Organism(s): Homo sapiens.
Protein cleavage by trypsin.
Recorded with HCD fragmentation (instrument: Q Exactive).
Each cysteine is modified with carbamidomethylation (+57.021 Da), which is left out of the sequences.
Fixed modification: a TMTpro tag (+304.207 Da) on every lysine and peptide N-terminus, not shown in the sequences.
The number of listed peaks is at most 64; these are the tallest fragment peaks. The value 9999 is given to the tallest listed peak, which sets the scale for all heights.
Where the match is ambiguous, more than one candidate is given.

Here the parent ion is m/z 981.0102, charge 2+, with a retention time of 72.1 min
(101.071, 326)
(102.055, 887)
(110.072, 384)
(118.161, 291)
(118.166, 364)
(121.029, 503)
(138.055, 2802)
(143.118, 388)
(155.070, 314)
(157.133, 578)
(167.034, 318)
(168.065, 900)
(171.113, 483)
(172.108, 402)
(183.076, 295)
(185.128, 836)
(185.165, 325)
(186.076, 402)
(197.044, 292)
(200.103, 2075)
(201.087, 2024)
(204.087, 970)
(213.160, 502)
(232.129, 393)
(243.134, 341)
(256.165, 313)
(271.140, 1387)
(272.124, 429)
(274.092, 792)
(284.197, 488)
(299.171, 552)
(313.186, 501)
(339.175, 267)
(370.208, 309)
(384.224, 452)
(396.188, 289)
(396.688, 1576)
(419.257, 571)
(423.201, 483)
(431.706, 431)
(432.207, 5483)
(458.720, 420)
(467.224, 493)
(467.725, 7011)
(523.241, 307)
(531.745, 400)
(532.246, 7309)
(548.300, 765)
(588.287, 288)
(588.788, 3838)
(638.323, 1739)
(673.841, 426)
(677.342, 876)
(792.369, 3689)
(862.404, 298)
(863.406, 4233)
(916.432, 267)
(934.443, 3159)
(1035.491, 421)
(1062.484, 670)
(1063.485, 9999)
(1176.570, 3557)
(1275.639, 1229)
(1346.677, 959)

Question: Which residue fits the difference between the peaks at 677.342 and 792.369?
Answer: Here the gap is 115.027, a match for aspartate (D) with its residue mass of 115.027.

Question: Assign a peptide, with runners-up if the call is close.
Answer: NEEDAAELVALAQAVN
Certainty: secure, 99%

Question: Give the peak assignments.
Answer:
1063.49	b7
863.41	b5
792.37	b4
1176.57	b8
934.44	b6
271.14	internal AQA
1275.64	b9
1346.68	b10
102.06	Imm-E
677.34	b3
548.30	b2
419.26	b1
299.17	internal QAV
313.19	internal LAQ
284.20	internal LVA
384.22	internal ALAQ
272.12	internal AAE
1035.49	a7
232.13	y2
101.07	Imm-Q
256.17	internal ALA
370.21	internal AQAV
916.43	b6-18

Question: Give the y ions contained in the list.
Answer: y2.

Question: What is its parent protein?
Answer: Ubiquitin-like modifier-activating enzyme 1 (UBA1, P22314), residues 351 to 366.

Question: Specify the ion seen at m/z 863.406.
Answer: m/z 863.406 corresponds to b5, i.e. the first 5 residues (NEEDA), charge 1+.

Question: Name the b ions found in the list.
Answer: b1, b2, b3, b4, b5, b6, b7, b8, b9 and b10.